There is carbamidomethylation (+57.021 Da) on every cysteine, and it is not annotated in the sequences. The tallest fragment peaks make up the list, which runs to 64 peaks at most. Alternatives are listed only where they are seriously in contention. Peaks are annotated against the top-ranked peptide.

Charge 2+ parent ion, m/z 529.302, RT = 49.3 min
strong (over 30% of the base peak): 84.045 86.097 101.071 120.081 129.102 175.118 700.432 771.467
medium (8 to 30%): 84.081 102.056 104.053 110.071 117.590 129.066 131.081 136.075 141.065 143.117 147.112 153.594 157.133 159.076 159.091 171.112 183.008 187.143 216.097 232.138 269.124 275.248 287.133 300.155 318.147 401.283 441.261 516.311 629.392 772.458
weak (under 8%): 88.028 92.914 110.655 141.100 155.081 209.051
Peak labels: 175.118: y1 | 401.283: y3 | 516.311: y4 | 629.392: y5 | 700.432: y6 | 771.467: y7 | 159.076: b2 | 287.133: b3 | 441.261: y8-H2O²⁺ | 141.065: b2-H2O | 269.124: b3-H2O | 131.081: a2 | 216.097: int SQ | 300.155: int ALD | 84.045: imm. Q-NH3 | 86.097: imm. L/I | 101.071: imm. Q
Proposed peptide: ASQAALDLLR [firm, 99%]
Formula: C45H80N14O15
Monoisotopic mass: 1056.5928 Da
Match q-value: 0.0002

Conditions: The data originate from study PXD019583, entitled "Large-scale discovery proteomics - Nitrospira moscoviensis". The origin of the sample is Nitrospira moscoviensis. The protease used was trypsin. Note that the instrument was Q Exactive.